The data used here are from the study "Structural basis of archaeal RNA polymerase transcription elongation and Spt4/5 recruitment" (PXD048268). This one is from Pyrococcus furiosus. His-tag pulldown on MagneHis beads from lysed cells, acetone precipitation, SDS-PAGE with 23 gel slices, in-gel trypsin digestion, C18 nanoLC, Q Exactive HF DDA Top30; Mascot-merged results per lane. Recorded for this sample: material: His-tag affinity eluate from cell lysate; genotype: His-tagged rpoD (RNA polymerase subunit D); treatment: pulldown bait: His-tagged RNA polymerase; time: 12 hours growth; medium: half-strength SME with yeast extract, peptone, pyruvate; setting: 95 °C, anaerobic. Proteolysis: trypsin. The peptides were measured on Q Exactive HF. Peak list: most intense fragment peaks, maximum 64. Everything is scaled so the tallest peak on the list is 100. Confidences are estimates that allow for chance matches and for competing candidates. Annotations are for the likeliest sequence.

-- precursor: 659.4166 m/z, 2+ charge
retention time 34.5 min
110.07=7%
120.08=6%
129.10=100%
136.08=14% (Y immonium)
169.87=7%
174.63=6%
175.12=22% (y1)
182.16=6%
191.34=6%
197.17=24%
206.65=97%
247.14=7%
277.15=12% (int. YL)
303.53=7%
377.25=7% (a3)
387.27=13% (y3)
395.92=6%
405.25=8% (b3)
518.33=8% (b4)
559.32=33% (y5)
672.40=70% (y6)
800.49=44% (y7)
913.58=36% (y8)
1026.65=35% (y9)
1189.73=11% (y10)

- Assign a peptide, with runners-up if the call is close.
  KYLLKIGDLVR (prob. 99%)

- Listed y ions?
  y1, y3, y5, y6, y7, y8, y9 and y10.